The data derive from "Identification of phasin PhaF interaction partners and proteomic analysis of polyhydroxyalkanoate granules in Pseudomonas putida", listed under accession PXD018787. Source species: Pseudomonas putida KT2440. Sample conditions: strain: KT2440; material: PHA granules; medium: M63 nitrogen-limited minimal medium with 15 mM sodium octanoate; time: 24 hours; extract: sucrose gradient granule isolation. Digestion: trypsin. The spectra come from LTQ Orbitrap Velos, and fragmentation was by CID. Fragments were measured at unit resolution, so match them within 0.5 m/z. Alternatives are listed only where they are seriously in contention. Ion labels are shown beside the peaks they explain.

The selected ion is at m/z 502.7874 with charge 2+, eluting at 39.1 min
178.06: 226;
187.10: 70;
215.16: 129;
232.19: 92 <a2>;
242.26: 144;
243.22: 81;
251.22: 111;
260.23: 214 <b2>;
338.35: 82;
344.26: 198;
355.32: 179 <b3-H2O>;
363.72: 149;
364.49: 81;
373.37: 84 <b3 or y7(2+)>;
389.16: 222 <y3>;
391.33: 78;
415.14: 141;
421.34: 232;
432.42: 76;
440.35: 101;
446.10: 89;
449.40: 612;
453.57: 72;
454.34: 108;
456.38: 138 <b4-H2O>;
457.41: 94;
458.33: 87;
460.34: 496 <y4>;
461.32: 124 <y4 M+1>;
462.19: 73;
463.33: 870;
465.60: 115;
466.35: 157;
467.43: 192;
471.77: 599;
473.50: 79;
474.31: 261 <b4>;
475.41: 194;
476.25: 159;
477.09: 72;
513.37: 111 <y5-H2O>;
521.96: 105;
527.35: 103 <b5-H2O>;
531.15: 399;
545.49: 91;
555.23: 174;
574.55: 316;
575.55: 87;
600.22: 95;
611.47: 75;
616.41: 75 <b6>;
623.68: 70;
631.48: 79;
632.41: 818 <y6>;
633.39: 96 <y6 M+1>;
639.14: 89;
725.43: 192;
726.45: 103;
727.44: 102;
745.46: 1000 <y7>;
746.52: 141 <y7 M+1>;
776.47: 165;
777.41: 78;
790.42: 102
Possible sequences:
  (cam)-TTLTAALTR (0.70)
  anything else (0.30)